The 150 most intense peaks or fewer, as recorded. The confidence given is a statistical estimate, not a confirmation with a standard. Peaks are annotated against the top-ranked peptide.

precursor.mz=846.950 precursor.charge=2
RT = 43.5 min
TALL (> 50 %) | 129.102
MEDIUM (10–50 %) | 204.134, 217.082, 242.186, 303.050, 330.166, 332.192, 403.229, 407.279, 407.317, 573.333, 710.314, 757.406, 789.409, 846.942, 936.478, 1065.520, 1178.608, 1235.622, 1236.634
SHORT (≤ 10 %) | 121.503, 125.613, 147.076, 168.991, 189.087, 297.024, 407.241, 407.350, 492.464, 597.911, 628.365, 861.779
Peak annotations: 204.13 (y2 +GK), 332.19 (y3 +Q), 403.23 (y4 +A), 573.33 (y6 +GL), 789.41 (y8 +SE), 936.48 (y9 +F), 1065.52 (y10 +E), 1178.61 (y11 +L), 1235.62 (y12 +G), 217.08 (b2 +SE), 330.17 (b3 +I), 628.37 (b6 +KGL), 757.41 (b7 +E), 129.10 (y1-H2O), 189.09 (a2), 846.94 (prec^2+), 242.19 (internal IK), 1236.63 (y12 isotope)
Possible identities:
1. SEIKGLEFSEGLAQGK (99%)
Molecular formula: C74H121N19O26
Bonds covered: 11 of 15
Species: Homo sapiens
Measured neutral mass: 1691.885 Da
Peptide ends: one end was not made by the enzyme

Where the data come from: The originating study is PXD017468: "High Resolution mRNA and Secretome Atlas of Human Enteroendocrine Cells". The origin of the sample is Homo sapiens. Experimental condition: material: organoid conditioned medium; treatment: forskolin; dose: 10 µM; time: 24 h secretion after 5 days differentiation; extract: 10 kDa filtrate, endogenous peptides. Enzyme used for proteolysis: trypsin. Mass spectrometer: Q Exactive HF. Fragmentation method: HCD.